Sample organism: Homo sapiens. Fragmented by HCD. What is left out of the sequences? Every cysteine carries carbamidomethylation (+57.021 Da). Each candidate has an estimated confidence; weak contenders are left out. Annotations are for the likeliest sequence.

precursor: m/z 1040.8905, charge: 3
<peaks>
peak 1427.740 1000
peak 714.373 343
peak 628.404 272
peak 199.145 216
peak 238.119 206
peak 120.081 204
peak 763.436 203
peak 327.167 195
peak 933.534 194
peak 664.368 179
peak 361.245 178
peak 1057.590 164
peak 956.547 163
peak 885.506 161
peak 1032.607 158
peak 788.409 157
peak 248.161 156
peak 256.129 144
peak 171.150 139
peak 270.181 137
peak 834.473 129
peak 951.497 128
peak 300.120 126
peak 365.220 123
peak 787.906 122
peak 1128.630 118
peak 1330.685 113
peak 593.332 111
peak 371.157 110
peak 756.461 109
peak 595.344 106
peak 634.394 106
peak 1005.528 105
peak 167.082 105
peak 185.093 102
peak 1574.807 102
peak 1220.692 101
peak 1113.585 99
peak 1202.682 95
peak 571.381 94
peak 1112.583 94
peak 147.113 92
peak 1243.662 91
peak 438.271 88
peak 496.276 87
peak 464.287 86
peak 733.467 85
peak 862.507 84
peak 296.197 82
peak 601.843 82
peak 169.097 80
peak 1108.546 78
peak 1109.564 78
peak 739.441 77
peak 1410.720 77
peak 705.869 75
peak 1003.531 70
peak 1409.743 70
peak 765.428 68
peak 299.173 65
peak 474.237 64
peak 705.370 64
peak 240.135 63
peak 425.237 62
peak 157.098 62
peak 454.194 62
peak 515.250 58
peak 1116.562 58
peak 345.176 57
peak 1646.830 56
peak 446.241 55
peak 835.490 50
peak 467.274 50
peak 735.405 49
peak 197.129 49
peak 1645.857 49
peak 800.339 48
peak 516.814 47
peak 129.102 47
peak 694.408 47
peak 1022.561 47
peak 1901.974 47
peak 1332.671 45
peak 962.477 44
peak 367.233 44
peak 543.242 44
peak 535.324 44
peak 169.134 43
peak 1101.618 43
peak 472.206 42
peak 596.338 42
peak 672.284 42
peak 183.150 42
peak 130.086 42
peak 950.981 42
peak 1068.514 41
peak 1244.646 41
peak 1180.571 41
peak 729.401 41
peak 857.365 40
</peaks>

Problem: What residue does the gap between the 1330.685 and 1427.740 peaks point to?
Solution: Difference 97.055, in line with proline (P) (residue mass 97.053).

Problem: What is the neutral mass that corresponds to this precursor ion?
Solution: Subtract 1.00728 from the m/z and multiply the result by 3: 3119.650 Da.

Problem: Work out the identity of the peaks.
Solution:
- 120.081: Imm-F
- 129.102: y1-H2O
- 130.086: y1-NH3
- 147.113: y1
- 157.098: internal PS-CO
- 167.082: internal PS-H2O
- 169.097: internal AP
- 169.134: internal PV-CO
- 171.150: a2
- 185.093: internal PS
- 197.129: internal PV
- 199.145: b2
- 238.119: internal PSA-H2O
- 240.135: internal APA
- 248.161: y2
- 256.129: internal PSA
- 270.181: b3
- 296.197: internal PVV
- 300.120: internal PSD
- 327.167: internal PSAA
- 361.245: y3
- 365.220: internal PAPV
- 367.233: b4
- 371.157: internal PSDA
- 425.237: internal PVVE
- 438.271: b5
- 464.287: internal PAPVV
- 472.206: internal PSDAT
- 474.237: internal PSAAF
- 496.276: internal PVVEA
- 535.324: b6
- 543.242: internal PSDATA
- 571.381: y5
- 593.332: internal PAPVVE
- 595.344: internal PVVEAV
- 628.404: y6
- 634.394: b7
- 705.370: y14-H2O++
- 705.869: y14-NH3++
- 714.373: y14++
- 733.467: b8
- 739.441: y7-NH3
- 756.461: y7
- 787.906: y15++
- 788.409: y15++ M+1
- 862.507: b9
- 885.506: y8
- 933.534: b10
- 950.981: y19++
- 956.547: y9
- 1032.607: b11
- 1057.590: y10
- 1128.630: y11
- 1202.682: b13-H2O
- 1220.692: b13
- 1243.662: y12
- 1330.685: y13
- 1409.743: y14-H2O
- 1410.720: y14-NH3
- 1427.740: y14
- 1574.807: y15
- 1645.857: y16

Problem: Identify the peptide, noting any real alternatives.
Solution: VVAPAPVVEAVSTPSAAFPSDATAEQGPILTK (0.99)

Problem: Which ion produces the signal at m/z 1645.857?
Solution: m/z 1645.857: y16, the last 16 residues (AFPSDATAEQGPILTK), charge 1+.

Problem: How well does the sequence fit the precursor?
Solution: Using the theoretical m/z of 1040.8870, one obtains an error of +3.4 ppm.